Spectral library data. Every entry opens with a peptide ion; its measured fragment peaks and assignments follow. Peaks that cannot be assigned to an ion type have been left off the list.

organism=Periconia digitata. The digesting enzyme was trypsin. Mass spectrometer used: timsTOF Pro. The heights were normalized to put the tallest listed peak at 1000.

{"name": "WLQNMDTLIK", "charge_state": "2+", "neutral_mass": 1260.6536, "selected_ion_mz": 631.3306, "peaks": [[272.172, 187, "a(2)"], [300.164, 55, "b(2)"], [428.224, 46, "b(3)"], [474.322, 99, "y(4)"], [589.350, 90, "y(5)"], [720.389, 129, "y(6)"], [834.435, 557, "y(7)"], [872.369, 112, "b(7)-NH3"], [944.486, 128, "y(8)-H2O"], [945.466, 233, "y(8)-NH3"], [962.493, 1000, "y(8)"], [1075.577, 424, "y(9)"]]}
Confidence: high

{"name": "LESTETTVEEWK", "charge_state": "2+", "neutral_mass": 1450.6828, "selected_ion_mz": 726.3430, "peaks": [[462.227, 193, "y(3)"], [542.236, 231, "b(5)-H2O"], [596.773, 155, "y(10)-NH3++"], [669.798, 223, "y(11)++"], [762.353, 161, "b(7)"], [791.400, 732, "y(6)"], [892.438, 952, "y(7)"], [1021.473, 421, "y(8)"], [1209.558, 1000, "y(10)"]]}
Confidence: high